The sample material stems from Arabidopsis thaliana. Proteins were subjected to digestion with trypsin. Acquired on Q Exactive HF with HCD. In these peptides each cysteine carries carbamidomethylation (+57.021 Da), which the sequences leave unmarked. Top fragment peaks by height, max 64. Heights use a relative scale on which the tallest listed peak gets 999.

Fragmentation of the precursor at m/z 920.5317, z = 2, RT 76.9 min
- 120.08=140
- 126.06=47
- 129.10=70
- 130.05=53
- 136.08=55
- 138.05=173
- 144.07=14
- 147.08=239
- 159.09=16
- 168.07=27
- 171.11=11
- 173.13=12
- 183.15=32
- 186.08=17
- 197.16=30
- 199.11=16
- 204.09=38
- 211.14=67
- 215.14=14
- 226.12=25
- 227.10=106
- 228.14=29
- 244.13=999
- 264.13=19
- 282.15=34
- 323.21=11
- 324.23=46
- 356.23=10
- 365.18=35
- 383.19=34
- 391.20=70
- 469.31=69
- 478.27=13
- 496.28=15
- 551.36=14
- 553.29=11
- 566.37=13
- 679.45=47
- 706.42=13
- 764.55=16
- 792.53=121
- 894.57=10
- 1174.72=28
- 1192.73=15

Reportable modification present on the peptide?
No reportable modification.

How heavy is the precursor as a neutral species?
Evaluating 2 × (m/z − 1.00728) gives 1839.049 Da.

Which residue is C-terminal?
Residue: glutamine (Q).

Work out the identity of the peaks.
{"147.08": "y1", "244.13": "y2", "391.20": "y3", "356.23": "b3", "469.31": "b4", "566.37": "b5", "679.45": "b6", "792.53": "b7", "1192.73": "b11", "130.05": "y1-NH3", "226.12": "y2-H2O", "227.10": "y2-NH3", "1174.72": "b11-H2O", "171.11": "int(IG)", "183.15": "int(LP-CO)", "199.11": "int(PT)", "211.14": "int(LP)", "215.14": "int(TI)", "228.14": "int(LN)", "324.23": "int(LPI)", "120.08": "F immonium"}

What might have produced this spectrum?
KLNLPILPTTTIGSFPQ
Match probability: 99%

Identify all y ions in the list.
y1, y2 and y3.

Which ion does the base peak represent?
m/z 244.13 is labelled y2, which refers to the last 2 residues (PQ), charge 1+.

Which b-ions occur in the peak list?
b3, b4, b5, b6, b7 and b11.